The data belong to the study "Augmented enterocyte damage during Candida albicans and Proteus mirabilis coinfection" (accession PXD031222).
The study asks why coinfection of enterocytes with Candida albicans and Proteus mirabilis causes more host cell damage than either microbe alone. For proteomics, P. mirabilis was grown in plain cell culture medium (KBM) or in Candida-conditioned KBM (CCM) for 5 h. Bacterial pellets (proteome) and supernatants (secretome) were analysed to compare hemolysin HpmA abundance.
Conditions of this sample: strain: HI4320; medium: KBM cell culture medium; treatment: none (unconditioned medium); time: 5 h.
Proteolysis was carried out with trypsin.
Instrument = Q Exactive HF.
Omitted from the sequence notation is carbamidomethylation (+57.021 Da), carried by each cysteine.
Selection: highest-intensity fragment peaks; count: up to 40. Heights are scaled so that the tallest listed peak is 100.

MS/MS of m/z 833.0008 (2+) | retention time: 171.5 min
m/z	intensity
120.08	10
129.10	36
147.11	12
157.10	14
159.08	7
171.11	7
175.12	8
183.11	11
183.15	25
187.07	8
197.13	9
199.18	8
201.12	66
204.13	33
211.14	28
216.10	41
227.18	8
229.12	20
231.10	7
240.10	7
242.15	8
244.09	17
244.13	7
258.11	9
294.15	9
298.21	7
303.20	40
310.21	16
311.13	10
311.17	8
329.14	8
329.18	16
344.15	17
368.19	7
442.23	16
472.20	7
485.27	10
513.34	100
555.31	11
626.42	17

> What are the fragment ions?
a2: 129.10
y1: 147.11
b2: 157.10
y2: 204.13
b3: 244.13
internal ALL: 298.21
y3: 303.20
internal PIV: 310.21
internal EQA-H2O: 311.13
internal SQL-H2O: 311.17
internal EQA: 329.14
internal SQL: 329.18
internal IEQA: 442.23
b5: 485.27
y5: 513.34
y6: 626.42

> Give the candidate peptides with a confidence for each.
- GVSQLIEQALLPIVGK: 99%